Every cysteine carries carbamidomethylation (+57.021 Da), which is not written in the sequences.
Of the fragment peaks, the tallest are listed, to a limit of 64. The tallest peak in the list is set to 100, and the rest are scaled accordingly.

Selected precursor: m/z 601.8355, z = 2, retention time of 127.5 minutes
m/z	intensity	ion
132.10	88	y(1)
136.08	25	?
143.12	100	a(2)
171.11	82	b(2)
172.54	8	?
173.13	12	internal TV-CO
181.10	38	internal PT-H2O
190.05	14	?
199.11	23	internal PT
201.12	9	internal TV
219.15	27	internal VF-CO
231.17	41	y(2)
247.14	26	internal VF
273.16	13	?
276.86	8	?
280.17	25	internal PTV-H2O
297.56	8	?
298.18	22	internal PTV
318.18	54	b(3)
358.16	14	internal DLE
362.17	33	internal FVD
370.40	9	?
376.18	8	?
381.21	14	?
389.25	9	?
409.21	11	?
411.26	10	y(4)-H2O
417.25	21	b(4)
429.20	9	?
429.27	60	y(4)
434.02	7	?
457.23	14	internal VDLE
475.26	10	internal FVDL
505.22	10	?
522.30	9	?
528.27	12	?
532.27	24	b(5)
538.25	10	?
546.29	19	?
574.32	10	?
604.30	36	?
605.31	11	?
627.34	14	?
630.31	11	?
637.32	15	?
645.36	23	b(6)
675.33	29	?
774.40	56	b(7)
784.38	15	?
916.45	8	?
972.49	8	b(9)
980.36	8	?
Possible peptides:
1) AVFVDLEPTVI - 99%
Molecular formula: C57H91N11O17
Calculated monoisotopic mass: 1201.6594 Da
Share of listed intensity explained: 69%
Cleavages seen: 8 of 10
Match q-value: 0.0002
Peptide ends: one end was not made by the enzyme
Order not shown by the fragments: A1-V2, P8-T9

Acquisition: organism=Cricetulus griseus. Sample details: strain: CHO-K1 (monoclonal antibody producing); material: cells; medium: SFM-II; treatment: temperature shift to 31 °C. Proteins were cut into peptides with trypsin. Precursors were fragmented using HCD; instrument: Orbitrap Eclipse.